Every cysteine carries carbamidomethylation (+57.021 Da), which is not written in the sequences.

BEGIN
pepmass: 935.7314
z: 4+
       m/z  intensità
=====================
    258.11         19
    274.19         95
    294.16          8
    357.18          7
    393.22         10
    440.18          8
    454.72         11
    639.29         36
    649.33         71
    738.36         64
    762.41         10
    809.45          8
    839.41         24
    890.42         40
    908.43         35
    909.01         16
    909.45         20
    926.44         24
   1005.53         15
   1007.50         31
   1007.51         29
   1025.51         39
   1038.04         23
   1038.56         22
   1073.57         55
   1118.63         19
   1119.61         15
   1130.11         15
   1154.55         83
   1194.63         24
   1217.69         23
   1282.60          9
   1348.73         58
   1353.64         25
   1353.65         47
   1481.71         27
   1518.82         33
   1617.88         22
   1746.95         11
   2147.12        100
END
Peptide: HGVVMDVTSVEQAQIAEEAGAVAVMVLDKLPYDVR, probability 0.99
Mods: none; Formula: C163H267N43O53S2; Calculated monoisotopic mass: 3738.8961 Da; Precursor mass error: +0.1 ppm; Matched intensity: 76%; Bonds covered: 23 of 34; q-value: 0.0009; Neutral mass: 3738.896 Da
Fragment assignments: 258.11 (int EQ), 274.19 (y2), 294.16 (b3), 357.18 (int VEQ), 393.22 (b4), 454.72 (b9-H2O++), 639.29 (b6), 649.33 (y5), 738.36 (b7), 762.41 (y6), 809.45 (y14++), 839.41 (b8), 908.43 (b9-H2O), 909.01 (y17++), 926.44 (b9), 1005.53 (y8), 1007.50 (b10-H2O), 1025.51 (b10), 1038.04 (y19++), 1073.57 (y20++), 1118.63 (y9), 1130.11 (y21++), 1154.55 (b11), 1217.69 (y10), 1282.60 (b12), 1348.73 (y11), 1353.65 (b13), 1481.71 (b14), 1518.82 (y13), 1617.88 (y14)

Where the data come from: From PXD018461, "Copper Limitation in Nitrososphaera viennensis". The sample comes from Nitrososphaera viennensis EN76. Experimental condition: strain: EN76; material: cells; treatment: copper limitation (TETA chelator); time: 13 days; extract: TRIzol protein extract. The protease here was trypsin. The data come from Q Exactive Plus. Fragment peaks have been charge-reduced to 1+ wherever their charge could be determined.